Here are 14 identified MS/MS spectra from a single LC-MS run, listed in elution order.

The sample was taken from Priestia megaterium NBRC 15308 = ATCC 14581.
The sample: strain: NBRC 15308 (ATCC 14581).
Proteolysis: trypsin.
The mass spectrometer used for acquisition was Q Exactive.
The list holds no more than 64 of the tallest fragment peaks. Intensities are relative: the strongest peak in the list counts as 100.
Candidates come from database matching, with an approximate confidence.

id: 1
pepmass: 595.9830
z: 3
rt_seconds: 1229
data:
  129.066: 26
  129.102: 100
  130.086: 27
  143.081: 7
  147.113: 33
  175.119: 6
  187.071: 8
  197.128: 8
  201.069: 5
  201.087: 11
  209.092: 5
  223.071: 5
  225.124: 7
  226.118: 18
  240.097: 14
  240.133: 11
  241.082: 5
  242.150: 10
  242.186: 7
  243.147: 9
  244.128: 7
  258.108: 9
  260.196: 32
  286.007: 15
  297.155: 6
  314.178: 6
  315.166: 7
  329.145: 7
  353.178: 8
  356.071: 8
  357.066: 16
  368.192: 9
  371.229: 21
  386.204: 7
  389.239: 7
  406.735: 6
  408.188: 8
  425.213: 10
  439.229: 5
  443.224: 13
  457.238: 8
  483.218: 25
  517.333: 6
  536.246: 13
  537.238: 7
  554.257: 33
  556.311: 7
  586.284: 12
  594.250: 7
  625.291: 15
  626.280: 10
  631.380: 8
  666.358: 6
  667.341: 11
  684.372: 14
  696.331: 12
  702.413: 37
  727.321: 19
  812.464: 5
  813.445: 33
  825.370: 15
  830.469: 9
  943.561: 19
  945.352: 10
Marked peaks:
129.10 y1-H2O
130.09 y1-NH3
143.08 internal AA
147.11 y1
187.07 internal DA
201.09 internal AE
240.10 b2-H2O
241.08 b2-NH3
242.15 internal LQ
242.19 y2-H2O
243.15 internal NK
244.13 internal KD
258.11 b2
260.20 y2
315.17 internal KDA
329.15 internal DAAA
368.19 b3-H2O
371.23 y3-H2O
386.20 b3
389.24 y3
406.74 y7-H2O++
443.22 internal QKDA
483.22 b4-H2O
517.33 y4
554.26 b5-H2O
625.29 b6-H2O
626.28 b6-NH3
631.38 y5
696.33 b7-H2O
702.41 y6
812.46 y7-H2O
813.45 y7-NH3
825.37 b8-H2O
830.47 y7
943.56 y8
Plausible peptides:
1) EQKDAAAELQANKELK: 0.99
Calculated mass: 1784.9268 Da | Source protein: Large ribosomal subunit protein bL9 (rplI, A0A0B6AQZ8)

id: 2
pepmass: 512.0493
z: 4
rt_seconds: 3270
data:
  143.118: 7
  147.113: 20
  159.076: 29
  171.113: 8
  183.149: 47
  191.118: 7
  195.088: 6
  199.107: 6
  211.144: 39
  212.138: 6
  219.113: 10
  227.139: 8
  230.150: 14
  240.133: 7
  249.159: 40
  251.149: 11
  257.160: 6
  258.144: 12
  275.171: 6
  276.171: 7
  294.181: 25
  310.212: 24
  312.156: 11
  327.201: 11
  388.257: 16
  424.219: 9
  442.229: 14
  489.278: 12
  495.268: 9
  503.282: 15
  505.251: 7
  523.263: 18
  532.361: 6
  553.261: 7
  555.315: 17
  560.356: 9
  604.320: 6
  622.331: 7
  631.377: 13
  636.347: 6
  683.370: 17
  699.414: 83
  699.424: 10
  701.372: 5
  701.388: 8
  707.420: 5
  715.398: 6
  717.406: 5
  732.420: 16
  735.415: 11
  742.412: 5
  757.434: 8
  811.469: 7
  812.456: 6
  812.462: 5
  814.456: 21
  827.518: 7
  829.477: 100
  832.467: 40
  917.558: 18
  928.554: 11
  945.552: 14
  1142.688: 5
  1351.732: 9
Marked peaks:
147.11 y1
159.08 b2
257.16 y2-H2O
258.14 y2-NH3
275.17 y2
310.21 internal PLV
327.20 internal PTK
388.26 y3
442.23 internal PTKD
503.28 y4
555.32 internal PTKDI
560.36 internal PLVLH
631.38 y5
683.37 internal PTKDIQ
715.40 y6-NH3
732.42 y6
811.47 y7-H2O
812.46 y7-NH3
829.48 y7
917.56 a10
945.55 b10
1351.73 y13
Plausible peptides:
1) TGLPLVLHGGTGIPTKDIQK: 0.99
Calculated mass: 2044.1681 Da | Source protein: Fructose-1,6-bisphosphate aldolase, class II (fba, A0A0B6ASR3)

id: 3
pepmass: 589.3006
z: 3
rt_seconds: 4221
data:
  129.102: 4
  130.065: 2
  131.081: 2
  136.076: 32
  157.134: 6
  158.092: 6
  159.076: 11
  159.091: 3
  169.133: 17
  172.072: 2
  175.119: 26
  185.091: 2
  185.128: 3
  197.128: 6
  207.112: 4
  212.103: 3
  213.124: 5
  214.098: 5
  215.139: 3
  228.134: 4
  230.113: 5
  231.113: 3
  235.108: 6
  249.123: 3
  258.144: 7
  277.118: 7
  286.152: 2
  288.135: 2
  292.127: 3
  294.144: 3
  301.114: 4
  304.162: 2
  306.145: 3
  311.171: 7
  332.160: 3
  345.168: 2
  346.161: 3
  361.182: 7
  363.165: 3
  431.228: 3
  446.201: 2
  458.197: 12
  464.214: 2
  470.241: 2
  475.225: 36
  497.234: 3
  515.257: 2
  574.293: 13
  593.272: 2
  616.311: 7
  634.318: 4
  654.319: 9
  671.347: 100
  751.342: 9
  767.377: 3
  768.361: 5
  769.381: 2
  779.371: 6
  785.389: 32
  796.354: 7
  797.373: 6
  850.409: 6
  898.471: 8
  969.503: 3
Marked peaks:
131.08 a2
136.08 Imm-Y
157.13 internal AI-CO
158.09 y1-NH3
159.08 b2
169.13 internal PV-CO
172.07 internal NG
175.12 y1
185.13 internal AI
197.13 internal PV
207.11 internal AY-CO
212.10 internal NP
228.13 internal IN
230.11 internal TGA
231.11 internal FT-H2O
235.11 internal AY
249.12 internal FT
258.14 b3
286.15 y2-H2O
288.14 internal FTG-H2O
292.13 internal GAY
301.11 internal NGE
304.16 y2
306.15 internal FTG
311.17 internal NPV
361.18 y3
363.17 internal GAYA
458.20 y4-NH3
475.23 y4
497.23 internal PVNGE
574.29 y5
616.31 b7-H2O
634.32 b7
654.32 y6-NH3
671.35 y6
767.38 y7-H2O
768.36 y7-NH3
779.37 b8-H2O
785.39 y7
850.41 b9-H2O
898.47 y8
969.50 y9
Plausible peptides:
1) TGVFTGAYAINPVNGER: 0.99
Calculated mass: 1764.8795 Da | Source protein: Leucine--tRNA ligase (leuS, A0A0B6AX58)

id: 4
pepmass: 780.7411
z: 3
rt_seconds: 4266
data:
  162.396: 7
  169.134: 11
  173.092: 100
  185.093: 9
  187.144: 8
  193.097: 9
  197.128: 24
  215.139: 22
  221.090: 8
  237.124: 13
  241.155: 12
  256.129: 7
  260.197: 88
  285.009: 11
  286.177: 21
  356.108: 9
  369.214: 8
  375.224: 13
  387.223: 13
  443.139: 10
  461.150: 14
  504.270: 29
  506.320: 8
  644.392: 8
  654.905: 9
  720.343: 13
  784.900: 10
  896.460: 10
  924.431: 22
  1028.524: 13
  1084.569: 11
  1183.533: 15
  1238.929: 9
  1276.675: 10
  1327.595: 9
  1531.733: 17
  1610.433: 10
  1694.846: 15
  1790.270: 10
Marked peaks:
169.13 internal PV-CO
173.09 b2
187.14 internal LT-CO
193.10 internal YG-CO
197.13 internal PV
215.14 internal LT
221.09 internal YG
260.20 y2
286.18 b3
369.21 b4-H2O
375.22 y3
387.22 b4
461.15 internal SEED
504.27 y4
720.34 y6
924.43 y8
1084.57 y20++
1183.53 y11
Plausible peptides:
1) TALTYGVRPVVGTTGFSEEDLK: 0.90
Calculated mass: 2339.2009 Da | Source protein: 4-hydroxy-tetrahydrodipicolinate reductase (dapB, A0A0B6AVA7)

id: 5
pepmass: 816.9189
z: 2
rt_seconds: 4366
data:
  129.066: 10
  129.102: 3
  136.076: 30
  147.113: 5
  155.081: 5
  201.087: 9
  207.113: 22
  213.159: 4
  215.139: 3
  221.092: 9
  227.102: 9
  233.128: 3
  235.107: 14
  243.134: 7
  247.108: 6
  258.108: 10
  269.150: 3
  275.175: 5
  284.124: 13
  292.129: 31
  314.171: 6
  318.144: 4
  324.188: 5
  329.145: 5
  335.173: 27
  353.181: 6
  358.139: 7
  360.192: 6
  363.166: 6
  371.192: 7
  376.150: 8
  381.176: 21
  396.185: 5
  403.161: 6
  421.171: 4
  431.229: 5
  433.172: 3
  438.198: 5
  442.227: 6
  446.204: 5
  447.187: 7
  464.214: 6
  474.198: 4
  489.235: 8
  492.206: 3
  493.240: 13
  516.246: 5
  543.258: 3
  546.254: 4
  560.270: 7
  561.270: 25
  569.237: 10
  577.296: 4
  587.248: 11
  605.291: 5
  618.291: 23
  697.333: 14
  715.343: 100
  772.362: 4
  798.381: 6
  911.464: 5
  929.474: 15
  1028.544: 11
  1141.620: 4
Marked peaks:
129.07 internal GA
129.10 y1-H2O
136.08 Imm-Y
147.11 y1
155.08 internal PG
201.09 internal AE
207.11 a2
213.16 internal LV
215.14 internal LT
221.09 internal YG
227.10 internal PE
235.11 b2
243.13 internal EL
258.11 internal GAE
284.12 internal GPE
292.13 b3
314.17 internal AEL
318.14 y3-NH3
335.17 y3
353.18 internal TPGP
363.17 b4
371.19 internal GAEL
381.18 internal PGPE
421.17 internal YGAE
438.20 internal PGPEG
446.20 y4-H2O
447.19 y4-NH3
464.21 y4
474.20 b5-H2O
492.21 b5
543.26 y5-H2O
561.27 y5
569.24 internal PGPEGM
577.30 a6
605.29 b6
618.29 y6
697.33 y7-H2O
715.34 y7
798.38 y8-H2O
911.46 y9-H2O
929.47 y9
1028.54 y10
1141.62 y11
Plausible peptides:
1) AYGAELVLTPGPEGMK: 0.99
Calculated mass: 1631.8229 Da | Source protein: Cysteine synthase (cysK, A0A0B6AH14)

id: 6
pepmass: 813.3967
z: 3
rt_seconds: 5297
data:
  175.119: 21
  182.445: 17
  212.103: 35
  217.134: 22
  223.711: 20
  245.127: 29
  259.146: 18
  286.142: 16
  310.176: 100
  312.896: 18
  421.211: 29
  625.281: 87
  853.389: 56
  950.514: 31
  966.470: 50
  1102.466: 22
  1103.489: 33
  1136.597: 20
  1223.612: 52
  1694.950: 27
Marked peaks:
259.15 b2-NH3
310.18 y2
421.21 y3-H2O
625.28 y5
853.39 y7
966.47 y8
1102.47 b10
1223.61 y10
Plausible peptides:
1) KFGAEYAYGDIKEIIDGEEYK: 0.90
Calculated mass: 2437.1689 Da | Source protein: Thioredoxin reductase (trxB, A0A0B6AAU2)

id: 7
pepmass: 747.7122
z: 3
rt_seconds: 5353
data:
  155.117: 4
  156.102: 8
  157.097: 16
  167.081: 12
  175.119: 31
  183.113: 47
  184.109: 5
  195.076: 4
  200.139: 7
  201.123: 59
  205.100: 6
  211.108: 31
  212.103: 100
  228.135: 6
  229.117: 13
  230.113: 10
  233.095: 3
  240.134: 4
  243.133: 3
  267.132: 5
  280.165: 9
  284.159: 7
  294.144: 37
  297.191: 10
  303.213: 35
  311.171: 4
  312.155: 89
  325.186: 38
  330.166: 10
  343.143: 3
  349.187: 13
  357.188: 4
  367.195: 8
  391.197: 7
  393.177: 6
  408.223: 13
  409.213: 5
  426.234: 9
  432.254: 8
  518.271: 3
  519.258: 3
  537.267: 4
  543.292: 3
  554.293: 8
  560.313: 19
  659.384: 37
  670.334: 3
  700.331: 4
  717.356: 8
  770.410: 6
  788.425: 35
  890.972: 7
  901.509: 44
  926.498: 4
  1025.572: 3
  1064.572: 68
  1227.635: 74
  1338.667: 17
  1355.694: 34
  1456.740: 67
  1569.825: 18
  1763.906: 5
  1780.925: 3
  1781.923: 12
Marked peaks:
175.12 y1
184.11 internal PN-CO
200.14 internal NI-CO
201.12 a2
205.10 internal TM-CO
211.11 b2-H2O
212.10 internal PN
228.14 internal NI
229.12 b2
230.11 internal TQ
233.10 internal TM
243.13 internal LE
303.21 y2
312.16 b3-H2O
325.19 internal PNI
330.17 b3
343.14 internal MPN
393.18 internal TQY
426.23 internal PNIT
432.25 y3
543.29 y4-NH3
554.29 internal PNITQ
560.31 y4
659.38 y5
717.36 internal PNITQY
770.41 y6-H2O
788.43 y6
890.97 y14++
901.51 y7
1064.57 y8
1227.64 y9
1338.67 y10-NH3
1355.69 y10
1456.74 y11
1569.83 y12
1763.91 y14-NH3
1780.93 y14
Plausible peptides:
1) EVTMPNITQYYLEVQEKR: 0.99
Calculated mass: 2240.1147 Da | Source protein: DEAD-box ATP-dependent RNA helicase CshA (cshA, A0A0B6AW52)

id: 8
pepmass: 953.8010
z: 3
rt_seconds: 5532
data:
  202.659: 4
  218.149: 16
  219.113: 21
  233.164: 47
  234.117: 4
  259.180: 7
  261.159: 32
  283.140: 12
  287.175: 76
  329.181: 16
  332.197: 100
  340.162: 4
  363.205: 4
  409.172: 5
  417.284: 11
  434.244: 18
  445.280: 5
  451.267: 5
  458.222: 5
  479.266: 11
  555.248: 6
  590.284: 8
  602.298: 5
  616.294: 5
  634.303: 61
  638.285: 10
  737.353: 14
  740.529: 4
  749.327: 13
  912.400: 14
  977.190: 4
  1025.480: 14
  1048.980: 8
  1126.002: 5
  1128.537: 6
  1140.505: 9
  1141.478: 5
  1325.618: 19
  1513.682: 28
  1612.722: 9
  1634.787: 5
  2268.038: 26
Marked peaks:
218.15 y2
219.11 internal AF
233.16 internal FI-CO
261.16 internal FI
283.14 internal PGQ
329.18 y3-H2O
332.20 b3
340.16 internal PGQG
417.28 a4
445.28 b4
458.22 y4-H2O
479.27 internal AFIF
555.25 internal PGQGSQ
616.29 y6-H2O
634.30 y6
749.33 y7
912.40 y8
1025.48 y9
1048.98 y20-NH3++
1126.00 y22-NH3++
1140.51 y10
1325.62 y12
1513.68 y14
2268.04 y22
Plausible peptides:
1) IAFIFPGQGSQTVGMGKDLYDGTEEAK: 0.90
Calculated mass: 2858.3797 Da | Source protein: Malonyl CoA-acyl carrier protein transacylase (fabD, A0A0B6AIH1)

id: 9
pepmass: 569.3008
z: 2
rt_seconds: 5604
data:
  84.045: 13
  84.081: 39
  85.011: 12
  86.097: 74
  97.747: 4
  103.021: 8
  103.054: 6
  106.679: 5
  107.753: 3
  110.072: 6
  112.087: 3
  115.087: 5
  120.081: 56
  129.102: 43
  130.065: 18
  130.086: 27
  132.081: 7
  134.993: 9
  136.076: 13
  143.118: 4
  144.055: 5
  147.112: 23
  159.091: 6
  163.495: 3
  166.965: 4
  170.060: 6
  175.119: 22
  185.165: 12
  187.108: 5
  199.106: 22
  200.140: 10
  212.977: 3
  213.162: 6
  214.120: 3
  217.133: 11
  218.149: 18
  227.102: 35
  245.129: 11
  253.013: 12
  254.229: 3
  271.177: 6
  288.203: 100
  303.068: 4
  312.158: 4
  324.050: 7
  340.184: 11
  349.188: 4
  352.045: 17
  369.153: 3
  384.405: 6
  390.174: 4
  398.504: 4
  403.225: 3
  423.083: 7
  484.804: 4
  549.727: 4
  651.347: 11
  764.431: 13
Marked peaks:
84.05 Imm-E-H2O
86.10 Imm-L/I
112.09 Imm-R-NH3
120.08 Imm-F
175.12 y1
217.13 a2
245.13 b2
271.18 y2-NH3
288.20 y2
340.18 internal PEL
651.35 y5
764.43 y6
Plausible peptides:
1) FPELFTDLR: 0.99
Calculated mass: 1136.5866 Da | Source protein: Putative alp7A (BG04_5864, A0A0B6AWW0)

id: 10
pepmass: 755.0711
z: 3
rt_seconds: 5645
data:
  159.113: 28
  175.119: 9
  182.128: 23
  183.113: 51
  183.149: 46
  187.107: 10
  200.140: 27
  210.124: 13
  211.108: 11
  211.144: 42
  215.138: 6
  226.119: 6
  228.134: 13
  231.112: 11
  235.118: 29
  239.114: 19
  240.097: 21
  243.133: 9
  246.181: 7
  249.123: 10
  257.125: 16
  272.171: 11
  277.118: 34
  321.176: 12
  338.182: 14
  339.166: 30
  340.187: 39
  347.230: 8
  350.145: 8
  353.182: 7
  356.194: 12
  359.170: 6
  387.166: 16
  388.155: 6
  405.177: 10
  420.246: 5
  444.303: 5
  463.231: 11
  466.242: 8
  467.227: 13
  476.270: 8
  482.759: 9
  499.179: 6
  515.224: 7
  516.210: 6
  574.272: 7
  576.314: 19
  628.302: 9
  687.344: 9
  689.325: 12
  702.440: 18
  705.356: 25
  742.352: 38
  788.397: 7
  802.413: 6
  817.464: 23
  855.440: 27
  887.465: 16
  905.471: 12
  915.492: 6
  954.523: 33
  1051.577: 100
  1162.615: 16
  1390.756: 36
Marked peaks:
183.15 internal IP-CO
200.14 a2
210.12 b2-H2O
211.11 b2-NH3
211.14 internal IP
215.14 internal EI-CO
228.13 b2
235.12 internal PH
243.13 internal EI
246.18 y2
249.12 internal FE-CO
257.13 internal QQ
277.12 internal FE
338.18 b3-H2O
339.17 b3-NH3
340.19 internal EIP
347.23 y3
350.15 internal PHD
356.19 b3
387.17 internal QFE-H2O
405.18 internal QFE
463.23 internal PHDL
466.24 b4-H2O
467.23 b4-NH3
476.27 y4
576.31 internal PHDLI
689.33 internal PLEPHD
702.44 y6
705.36 internal PHDLIE
742.35 b6-H2O
817.46 y7
855.44 b7-H2O
954.52 y8
1051.58 y9
1162.62 y10-H2O
1390.76 y12
Plausible peptides:
1) QVQQFEIPLEPHDLIETVK: 0.99
Calculated mass: 2262.1896 Da | Source protein: Small GTP-binding domain protein (BG04_3750, A0A0B6APF8)

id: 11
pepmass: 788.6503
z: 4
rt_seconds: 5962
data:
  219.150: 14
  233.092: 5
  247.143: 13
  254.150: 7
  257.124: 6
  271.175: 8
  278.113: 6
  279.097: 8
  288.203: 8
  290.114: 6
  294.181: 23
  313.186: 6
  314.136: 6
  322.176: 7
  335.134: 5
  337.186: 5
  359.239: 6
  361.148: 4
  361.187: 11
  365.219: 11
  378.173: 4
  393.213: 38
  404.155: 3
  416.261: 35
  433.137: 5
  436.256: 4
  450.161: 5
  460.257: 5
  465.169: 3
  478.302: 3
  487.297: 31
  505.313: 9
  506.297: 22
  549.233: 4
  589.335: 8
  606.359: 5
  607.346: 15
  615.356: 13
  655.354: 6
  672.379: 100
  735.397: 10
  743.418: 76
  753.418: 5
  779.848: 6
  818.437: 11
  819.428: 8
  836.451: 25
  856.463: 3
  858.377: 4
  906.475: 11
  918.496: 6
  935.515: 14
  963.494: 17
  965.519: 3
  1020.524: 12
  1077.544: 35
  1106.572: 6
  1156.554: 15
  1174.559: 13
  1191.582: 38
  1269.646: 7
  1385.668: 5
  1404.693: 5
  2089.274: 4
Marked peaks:
219.15 internal VF-CO
247.14 internal VF
257.12 internal AGQ
271.18 y2-NH3
278.11 internal NY
279.10 internal YD
288.20 y2
313.19 internal VNV
322.18 b3-NH3
335.13 internal GNY
359.24 y3
361.19 internal FVN
393.21 b4-NH3
416.26 y4
450.16 internal GNYD
460.26 internal VFVN
487.30 y5
505.31 b5-H2O
506.30 b5-NH3
606.36 b6-H2O
607.35 b6-NH3
615.36 y6
655.35 y7-NH3
672.38 y7
735.40 b7-H2O
743.42 y8
753.42 b7
836.45 b8-H2O
906.48 y9
935.52 b9-H2O
963.49 y10
1020.52 y11
1077.54 y12
1106.57 b11-H2O
1174.56 y13-NH3
1191.58 y13
1269.65 b12-H2O
1385.67 b13-NH3
1404.69 y15
Plausible peptides:
1) QPLALTETVGNYDVFVNVNGGGYAGQAGAIR: 0.90
Calculated mass: 3150.5734 Da | Source protein: Small ribosomal subunit protein uS9 (rpsI, A0A0B6AKJ8)

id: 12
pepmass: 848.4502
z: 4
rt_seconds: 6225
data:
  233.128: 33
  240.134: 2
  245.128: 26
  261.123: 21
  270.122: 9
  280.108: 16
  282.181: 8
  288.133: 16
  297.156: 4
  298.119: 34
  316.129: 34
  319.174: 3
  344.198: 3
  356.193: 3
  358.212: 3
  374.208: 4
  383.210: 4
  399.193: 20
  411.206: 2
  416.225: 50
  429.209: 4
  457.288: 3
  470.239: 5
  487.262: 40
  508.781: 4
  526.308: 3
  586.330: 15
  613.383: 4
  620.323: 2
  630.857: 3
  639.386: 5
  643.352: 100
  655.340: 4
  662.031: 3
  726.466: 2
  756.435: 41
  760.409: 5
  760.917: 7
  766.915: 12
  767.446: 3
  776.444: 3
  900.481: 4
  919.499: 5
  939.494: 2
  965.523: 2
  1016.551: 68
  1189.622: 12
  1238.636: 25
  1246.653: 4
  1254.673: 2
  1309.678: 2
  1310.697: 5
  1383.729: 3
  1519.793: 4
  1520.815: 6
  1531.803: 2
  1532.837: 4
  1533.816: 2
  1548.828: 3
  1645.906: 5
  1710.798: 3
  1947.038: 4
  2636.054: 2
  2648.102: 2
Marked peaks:
233.13 internal PY-CO
245.13 internal PF
261.12 internal PY
288.13 a2
298.12 b2-H2O
316.13 b2
319.17 y3
344.20 internal PFV
374.21 internal PYL
411.21 b3-H2O
416.23 y4
429.21 b3
470.24 y5-NH3
487.26 y5
508.78 y10++
586.33 y6
643.35 y7
756.44 y8
919.50 y9
965.52 y18++
1016.55 y10
Plausible peptides:
1) EWIPTAEGTSLYIRPFVIATEPYLGVAPSGR: 0.90
Calculated mass: 3389.7660 Da | Source protein: Branched-chain-amino-acid aminotransferase (ilvE, A0A0B6AH93)

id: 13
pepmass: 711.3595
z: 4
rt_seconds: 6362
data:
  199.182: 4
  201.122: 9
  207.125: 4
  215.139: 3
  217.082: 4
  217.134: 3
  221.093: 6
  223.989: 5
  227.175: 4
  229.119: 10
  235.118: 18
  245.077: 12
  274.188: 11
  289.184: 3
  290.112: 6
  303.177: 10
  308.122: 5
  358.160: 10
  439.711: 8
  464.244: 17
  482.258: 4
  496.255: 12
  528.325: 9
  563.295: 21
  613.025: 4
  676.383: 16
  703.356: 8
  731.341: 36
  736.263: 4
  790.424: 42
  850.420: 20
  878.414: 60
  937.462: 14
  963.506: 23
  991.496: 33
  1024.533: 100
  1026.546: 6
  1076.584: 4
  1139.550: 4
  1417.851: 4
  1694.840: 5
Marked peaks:
199.18 internal LL-CO
201.12 internal SI
207.13 internal PH-CO
217.08 internal ES
227.18 internal LL
229.12 internal LD
235.12 internal PH
245.08 internal DE
358.16 internal LDE
439.71 b7++
464.24 y8++
496.26 b8++
563.30 y5
676.38 y6
731.34 b6
790.42 y7
850.42 a7
878.41 b7
963.51 a8
991.50 b8
1024.53 y9
1139.55 y10
Plausible peptides:
1) RNESPFFLLLDELEDPHNLGSIMR: 0.90
Calculated mass: 2841.4120 Da | Source protein: RNA 2'-O ribose methyltransferase substrate binding family protein (BG04_2391, A0A0B6AQK6)

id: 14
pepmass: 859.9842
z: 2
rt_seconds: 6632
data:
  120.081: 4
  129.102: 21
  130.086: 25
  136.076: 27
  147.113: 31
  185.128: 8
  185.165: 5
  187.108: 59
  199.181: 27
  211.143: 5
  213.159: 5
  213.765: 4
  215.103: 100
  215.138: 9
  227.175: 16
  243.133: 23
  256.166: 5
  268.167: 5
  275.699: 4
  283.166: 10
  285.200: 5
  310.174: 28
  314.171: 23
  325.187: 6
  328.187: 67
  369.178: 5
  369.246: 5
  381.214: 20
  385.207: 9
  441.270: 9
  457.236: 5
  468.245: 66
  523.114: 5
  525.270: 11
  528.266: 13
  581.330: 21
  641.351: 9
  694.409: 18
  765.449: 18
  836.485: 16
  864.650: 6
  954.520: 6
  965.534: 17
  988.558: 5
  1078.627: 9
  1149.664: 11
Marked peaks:
129.10 y1-H2O
130.09 y1-NH3
136.08 Imm-Y
147.11 y1
185.13 internal AI
185.17 internal VI-CO
187.11 a2
199.18 internal II-CO
213.16 internal VI
215.10 b2
215.14 internal IE-CO
227.18 internal II
243.13 internal IE
256.17 internal AAL
310.17 y2
314.17 internal IEA
328.19 b3
381.21 y3
385.21 internal AIEA
441.27 b4
468.25 y4
581.33 y5
641.35 b6
694.41 y6
765.45 y7
836.49 y8
954.52 b9
965.53 y9
1078.63 y10
1149.66 y11
Plausible peptides:
1) DVIIEAIEAALISAYK: 0.99
Calculated mass: 1717.9502 Da | Source protein: Transcription termination/antitermination protein NusA (nusA, A0A0B6AQV5)